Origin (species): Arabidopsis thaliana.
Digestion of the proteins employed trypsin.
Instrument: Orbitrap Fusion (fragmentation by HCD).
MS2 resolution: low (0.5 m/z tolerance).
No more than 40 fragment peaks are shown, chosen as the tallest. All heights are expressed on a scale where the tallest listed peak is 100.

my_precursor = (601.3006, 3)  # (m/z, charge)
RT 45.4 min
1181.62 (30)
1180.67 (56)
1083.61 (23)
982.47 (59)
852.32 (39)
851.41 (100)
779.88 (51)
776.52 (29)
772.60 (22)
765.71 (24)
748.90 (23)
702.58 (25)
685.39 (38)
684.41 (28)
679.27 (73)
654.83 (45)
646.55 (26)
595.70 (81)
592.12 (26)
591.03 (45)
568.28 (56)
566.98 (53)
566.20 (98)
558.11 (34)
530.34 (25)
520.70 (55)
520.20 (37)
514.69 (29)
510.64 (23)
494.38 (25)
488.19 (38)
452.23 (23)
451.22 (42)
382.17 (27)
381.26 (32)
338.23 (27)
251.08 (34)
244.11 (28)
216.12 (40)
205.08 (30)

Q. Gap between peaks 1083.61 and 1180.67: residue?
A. The residue mass of proline (P) is 97.05, which matches the gap of 97.06.

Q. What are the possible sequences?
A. NEHLKPTMGDIDLYR
Confidence in the match: high, 99%
Competing matches: none found

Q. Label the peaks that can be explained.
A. 338.23: y2, 451.22: y3, 566.20: y4, 679.27: y5, 851.41: y7, 982.47: y8, 1083.61: y9, 1180.67: y10, 591.03: y10^2, 654.83: y11^2, 779.88: y13^2, 520.70: y13^3, 244.11: b2, 381.26: b3, 494.38: b4, 776.52: y6-H2O, 216.12: a2, 595.70: precursor-H2O^3, 852.32: y7 M+1, 1181.62: y10 M+1

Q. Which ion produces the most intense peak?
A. m/z 851.41 is y7: the last 7 residues (GDIDLYR), charge 1+.

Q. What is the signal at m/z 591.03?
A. The identity of the m/z 591.03 peak is y10^2: the last 10 residues (PTMGDIDLYR), charge 2+.

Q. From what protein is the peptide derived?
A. DExH-box ATP-dependent RNA helicase DExH12 (BRR2A, Q9SYP1), residues 1026 to 1040 (shared; other genes: 3).